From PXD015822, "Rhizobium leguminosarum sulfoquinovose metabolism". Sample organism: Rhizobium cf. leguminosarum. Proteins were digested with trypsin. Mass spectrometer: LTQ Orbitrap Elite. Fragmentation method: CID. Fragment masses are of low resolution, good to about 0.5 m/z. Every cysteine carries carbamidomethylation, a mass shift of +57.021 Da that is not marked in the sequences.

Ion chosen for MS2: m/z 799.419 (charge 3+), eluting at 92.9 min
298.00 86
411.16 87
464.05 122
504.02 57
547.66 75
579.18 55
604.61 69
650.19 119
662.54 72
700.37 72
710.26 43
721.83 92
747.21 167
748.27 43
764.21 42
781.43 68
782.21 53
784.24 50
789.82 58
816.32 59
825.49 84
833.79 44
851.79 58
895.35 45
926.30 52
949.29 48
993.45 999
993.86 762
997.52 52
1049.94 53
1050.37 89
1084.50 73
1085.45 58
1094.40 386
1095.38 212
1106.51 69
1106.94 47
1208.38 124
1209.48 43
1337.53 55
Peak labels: y5 at 579.18 | y6 +A at 650.19 | y7 +P at 747.21 | y9 +MA at 949.29 | y16++ at 851.79 | y17++ +S at 895.35 | y19++ +PV at 993.45 | y20++ +L at 1050.37 | y20+++ at 700.37 | y21++ +L at 1106.51 | b3 +AIL at 298.00 | b4 +L at 411.16 | b15++ at 789.82 | b16++ +A at 825.49 | y7 isotope at 748.27
Leading candidate: AILLPVSAPFHSTLMAPAADAM(+15.99)R
Confidence: 0.98
Mods: oxidation on M22
Molecular formula: C107H174N28O30S2
Matched intensity: 43%
Backbone bonds with an ion: 10 of 22
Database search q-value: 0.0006
Order taken from the database: A1-I2, P5-V6, A8-L14, A19-R23